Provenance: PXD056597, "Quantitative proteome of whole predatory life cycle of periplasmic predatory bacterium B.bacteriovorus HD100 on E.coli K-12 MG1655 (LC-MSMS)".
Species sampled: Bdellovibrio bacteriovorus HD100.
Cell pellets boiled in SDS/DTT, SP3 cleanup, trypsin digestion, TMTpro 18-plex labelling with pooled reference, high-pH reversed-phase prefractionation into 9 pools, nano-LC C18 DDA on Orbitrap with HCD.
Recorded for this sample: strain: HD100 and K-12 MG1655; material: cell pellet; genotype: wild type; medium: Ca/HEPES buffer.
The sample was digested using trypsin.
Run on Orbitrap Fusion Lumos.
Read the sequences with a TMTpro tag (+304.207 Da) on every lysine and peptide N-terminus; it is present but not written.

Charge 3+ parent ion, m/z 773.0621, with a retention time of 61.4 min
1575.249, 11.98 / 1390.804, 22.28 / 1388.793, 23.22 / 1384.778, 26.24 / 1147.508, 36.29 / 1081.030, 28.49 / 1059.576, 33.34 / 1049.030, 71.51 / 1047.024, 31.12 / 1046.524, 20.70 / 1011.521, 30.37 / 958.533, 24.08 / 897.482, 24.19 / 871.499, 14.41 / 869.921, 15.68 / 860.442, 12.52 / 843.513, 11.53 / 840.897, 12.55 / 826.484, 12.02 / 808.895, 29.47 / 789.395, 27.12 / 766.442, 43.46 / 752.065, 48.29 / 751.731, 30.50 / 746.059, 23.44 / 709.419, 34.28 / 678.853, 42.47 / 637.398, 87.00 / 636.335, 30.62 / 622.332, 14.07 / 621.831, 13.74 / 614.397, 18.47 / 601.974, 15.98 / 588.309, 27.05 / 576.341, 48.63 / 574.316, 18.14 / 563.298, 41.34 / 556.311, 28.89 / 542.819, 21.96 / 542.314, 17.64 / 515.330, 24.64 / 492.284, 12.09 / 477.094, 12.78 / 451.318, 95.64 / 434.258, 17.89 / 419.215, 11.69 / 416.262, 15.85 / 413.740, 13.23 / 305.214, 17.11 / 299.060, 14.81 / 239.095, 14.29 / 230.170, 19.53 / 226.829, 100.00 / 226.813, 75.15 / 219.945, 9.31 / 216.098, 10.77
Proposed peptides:
- RDPVAGM(ox)QMNMEWK | fairly high, 90%
- RDPVAGMQM(ox)NMEWK | very low, 10%
These differ only in where the modification sits.
Molecular formula: C87[13C]14H163N23[15N]4O28S3; Theoretical neutral mass: 2316.1674 Da; Cleavages seen: 7 of 13; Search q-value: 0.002; Protein match: Uncharacterized protein (Bd1103, Q6MNX4); Protein positions: 207-220; Taxon: Bdellovibrio bacteriovorus; Observed mass: 2316.164 Da
Explained peaks (top candidate): 451.318 is y1+, 637.398 is y2+, 576.341 is b2+, 752.065 is prec-CH4SO+++ iso1, 766.442 is y3+, 751.731 is prec-CH4SO+++, 1011.521 is y5+, 588.309 is b8++, 897.482 is y4+, 305.214 is cleaved tag, 413.740 is b5-NH3++, 840.897 is b12++
Likely co-fragmented peptide: EEPEAGDDITSQEVVLGAR/3 at m/z 773.73, with 416.262 is y4+, 515.330 is y5+, 563.298 is b2+, 614.397 is y6+, 789.395 is b4+, 871.499 is y8+, 958.533 is y9+, 1059.576 is y10+, 1147.508 is b8+